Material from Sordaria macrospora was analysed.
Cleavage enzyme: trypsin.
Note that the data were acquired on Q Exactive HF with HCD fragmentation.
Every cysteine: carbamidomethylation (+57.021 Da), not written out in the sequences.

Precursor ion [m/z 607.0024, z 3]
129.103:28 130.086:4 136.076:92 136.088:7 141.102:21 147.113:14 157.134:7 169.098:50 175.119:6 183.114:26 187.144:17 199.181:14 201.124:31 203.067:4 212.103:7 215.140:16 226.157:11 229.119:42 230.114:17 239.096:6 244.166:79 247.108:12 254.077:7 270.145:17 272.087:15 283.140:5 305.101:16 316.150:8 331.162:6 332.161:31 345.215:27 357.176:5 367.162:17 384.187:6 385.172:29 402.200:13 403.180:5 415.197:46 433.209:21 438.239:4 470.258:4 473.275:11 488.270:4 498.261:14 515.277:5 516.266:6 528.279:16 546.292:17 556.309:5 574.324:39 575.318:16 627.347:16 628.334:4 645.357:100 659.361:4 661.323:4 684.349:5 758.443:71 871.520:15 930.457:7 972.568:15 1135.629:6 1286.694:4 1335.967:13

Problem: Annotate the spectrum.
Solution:
ion	m/z
y1 +K	147.113
y2 +P	244.166
y3 +T	345.215
y4 +Q	473.275
y5 +T	574.324
y6 +A	645.357
y7 +I	758.443
y8 +L	871.520
y9 +T	972.568
y10 +Y	1135.629
b2 +LD	229.119
b3 +S	316.150
b4 +S	403.180
b5 +I	516.266
b7 +PA	684.349
y1-H2O	129.103
y1-NH3	130.086
y2-H2O	226.157
y5-H2O	556.309
y6-H2O	627.347
y6-NH3	628.334
y12-NH3	1286.694
b4-H2O	385.172
b5-H2O	498.261
b9-H2O	930.457
a2	201.124
a5	488.270
internal PA-CO	141.102
internal PA	169.098
internal TL-CO	187.144
internal DS	203.067
internal TQ-H2O	212.103
internal TL	215.140
internal TQ	230.114
internal TQT	331.162
internal PAY	332.161
internal ATQT	402.200
internal PAYT	433.209
internal PAYTL	546.292
Y immonium	136.076

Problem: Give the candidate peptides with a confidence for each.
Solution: LDSSIPAYTLIATQTPK
Est. probability: 99%

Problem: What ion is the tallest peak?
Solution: The annotation at m/z 645.357 is y6, which stands for the last 6 residues (ATQTPK), charge 1+.

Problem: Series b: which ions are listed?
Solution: b2, b3, b4, b5 and b7.